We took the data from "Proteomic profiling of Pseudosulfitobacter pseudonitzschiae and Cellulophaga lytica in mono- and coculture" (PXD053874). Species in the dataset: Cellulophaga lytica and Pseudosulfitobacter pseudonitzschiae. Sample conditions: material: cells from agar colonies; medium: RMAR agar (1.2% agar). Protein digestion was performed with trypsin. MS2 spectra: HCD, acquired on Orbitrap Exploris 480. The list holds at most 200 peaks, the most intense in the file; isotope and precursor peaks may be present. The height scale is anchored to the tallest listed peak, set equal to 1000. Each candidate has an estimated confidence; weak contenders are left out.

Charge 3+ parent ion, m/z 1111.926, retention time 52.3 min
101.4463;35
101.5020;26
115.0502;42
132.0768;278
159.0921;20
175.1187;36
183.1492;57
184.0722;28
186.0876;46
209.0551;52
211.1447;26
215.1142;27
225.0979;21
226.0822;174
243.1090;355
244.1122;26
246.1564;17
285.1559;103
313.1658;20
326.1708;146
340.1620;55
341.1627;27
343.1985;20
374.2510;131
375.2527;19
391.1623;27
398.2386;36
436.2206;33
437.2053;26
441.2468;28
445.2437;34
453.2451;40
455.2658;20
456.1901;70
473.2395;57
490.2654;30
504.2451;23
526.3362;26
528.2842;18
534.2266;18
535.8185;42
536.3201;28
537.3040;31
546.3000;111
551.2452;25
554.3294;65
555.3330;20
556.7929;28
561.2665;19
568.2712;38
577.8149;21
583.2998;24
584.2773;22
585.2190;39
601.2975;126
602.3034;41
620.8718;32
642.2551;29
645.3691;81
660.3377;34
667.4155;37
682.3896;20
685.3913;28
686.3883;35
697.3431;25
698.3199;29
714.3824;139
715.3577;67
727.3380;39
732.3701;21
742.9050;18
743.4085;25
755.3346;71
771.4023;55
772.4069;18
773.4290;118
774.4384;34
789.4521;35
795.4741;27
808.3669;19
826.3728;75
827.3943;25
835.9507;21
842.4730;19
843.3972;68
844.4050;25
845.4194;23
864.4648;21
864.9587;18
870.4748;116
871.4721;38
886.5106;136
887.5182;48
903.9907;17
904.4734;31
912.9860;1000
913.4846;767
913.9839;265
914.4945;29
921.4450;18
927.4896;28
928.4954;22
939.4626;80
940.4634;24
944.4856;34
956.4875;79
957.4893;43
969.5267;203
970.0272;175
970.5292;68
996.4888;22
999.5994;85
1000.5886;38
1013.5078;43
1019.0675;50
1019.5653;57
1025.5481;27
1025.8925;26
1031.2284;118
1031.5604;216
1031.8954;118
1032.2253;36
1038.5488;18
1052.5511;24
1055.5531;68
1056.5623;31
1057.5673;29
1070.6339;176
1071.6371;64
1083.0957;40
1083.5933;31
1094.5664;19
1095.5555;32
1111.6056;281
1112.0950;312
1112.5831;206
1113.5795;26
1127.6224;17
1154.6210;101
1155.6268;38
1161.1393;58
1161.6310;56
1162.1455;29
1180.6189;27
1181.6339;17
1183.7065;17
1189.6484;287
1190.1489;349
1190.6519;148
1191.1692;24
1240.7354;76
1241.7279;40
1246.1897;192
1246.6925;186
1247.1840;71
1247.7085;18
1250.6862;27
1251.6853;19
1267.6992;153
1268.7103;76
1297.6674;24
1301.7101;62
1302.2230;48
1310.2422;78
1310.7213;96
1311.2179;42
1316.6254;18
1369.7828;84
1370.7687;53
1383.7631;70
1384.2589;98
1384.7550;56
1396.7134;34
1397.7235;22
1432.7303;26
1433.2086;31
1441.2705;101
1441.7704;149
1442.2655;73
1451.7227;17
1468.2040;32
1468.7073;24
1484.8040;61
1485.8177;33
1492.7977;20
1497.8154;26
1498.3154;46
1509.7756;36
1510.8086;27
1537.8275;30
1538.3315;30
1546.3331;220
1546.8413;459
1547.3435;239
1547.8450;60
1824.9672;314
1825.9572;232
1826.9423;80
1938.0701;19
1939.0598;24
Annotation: 912.9860: y17^2, 913.4846: y17^2 isotope, 1546.8413: y29^2 isotope, 243.1090: b2, 1190.1489: y23^2 isotope, 1824.9672: y17, 1189.6484: y23^2, 913.9839: y17^2 2nd isotope, 1547.3435: y29^2 2nd isotope, 1825.9572: y17 isotope, 1546.3331: y29^2, 1031.5604: y29^3 isotope, 969.5267: y18^2, 1246.1897: y24^2, 1246.6925: y24^2 isotope, 1070.6339: y10, 970.0272: y18^2 isotope, 226.0822: b2-17, 1441.7704: y27^2 isotope, 1190.6519: y23^2 2nd isotope, 326.1708: int. PID, 714.3824: int. PIDFQL, 886.5106: y8, 374.2510: y3, 601.2975: int. PIDFQ, 773.4290: y7, 1031.2284: y29^3, 1031.8954: y29^3 2nd isotope, 546.3000: y5, 285.1559: int. VGQ, 1441.2705: y27^2, 1384.2589: y26^2 isotope, 999.5994: y9, 1369.7828: y13, 645.3691: y6, 939.4626: b8-17, 956.4875: b8, 1240.7354: y12, 826.3728: b7-17, 1442.2655: y27^2 2nd isotope, 1247.1840: y24^2 2nd isotope, 456.1901: int. PGWD, 1383.7631: y26^2, 970.5292: y18^2 2nd isotope, 843.3972: b7, 1071.6371: y10 isotope, 1301.7101: y25-17^2, 1484.8040: y14, 1547.8450: y29^2 3rd isotope, 1161.1393: y22^2, 473.2395: int. PIDF, 1019.5653: y19^2 isotope, 183.1492: int. PI-28, 1161.6310: y22^2 isotope, 1384.7550: y26^2 2nd isotope, 340.1620: b3, 1019.0675: y19^2, 887.5182: y8 isotope, 1302.2230: y25-17^2 isotope, 186.0876: int. GQ, 1498.3154: y28^2 isotope, 957.4893: b8 isotope, 1013.5078: b9, 535.8185: y10^2, 602.3034: int. PIDFQ isotope, 1241.7279: y12 isotope, 1083.0957: y20^2, 453.2451: b4, 568.2712: b5, 1032.2253: y29^3 3rd isotope, 398.2386: int. QLGV, 175.1187: y1, 1396.7134: b13, 774.4384: y7 isotope, 436.2206: b4-17, 1485.8177: y14 isotope, 620.8718: y12^2, 1095.5555: b10-17, 1083.5933: y20^2 isotope, 904.4734: y17-17^2, 1538.3315: y29-17^2 isotope, 1537.8275: y29-17^2, 642.2551: int. PGWDEG, 698.3199: b6-17, 685.3913: y13^2, 536.3201: y10^2 isotope, 341.1627: int. PGW, 215.1142: a2, 391.1623: int. DFQ, 211.1447: int. PI, 244.1122: b2 isotope, 1497.8154: y28^2, 697.3431: b6-18, 551.2452: b5-17, 844.4050: b7 isotope, 743.4085: y14^2 isotope, 940.4634: b8-17 isotope, 1297.6674: b12, 1939.0598: y18 isotope, 504.2451: int. IDFQ, 996.4888: b9-17, 928.4954: a8, 1397.7235: b13 isotope, 864.4648: y16^2, 835.9507: y15^2, 225.0979: b2-18, 159.0921: imm. W, 1492.7977: b14-17, 1938.0701: y18, 1094.5664: b10-18, 375.2527: y3 isotope, 864.9587: y16^2 isotope, 742.9050: y14^2, 528.2842: y5-18, 1183.7065: y11, 246.1564: y2, 903.9907: y17-18^2
ID: NQPIDFQLGVGQVIPGWDEGIALLQVGDKAR, probability 0.99
Modifications: none | Formula: C150H237N41O45 | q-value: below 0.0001 | From protein: Peptidyl-prolyl cis-trans isomerase (Celly_0136, F0RG11) | Position in protein: 246-276 | Taxon: Cellulophaga lytica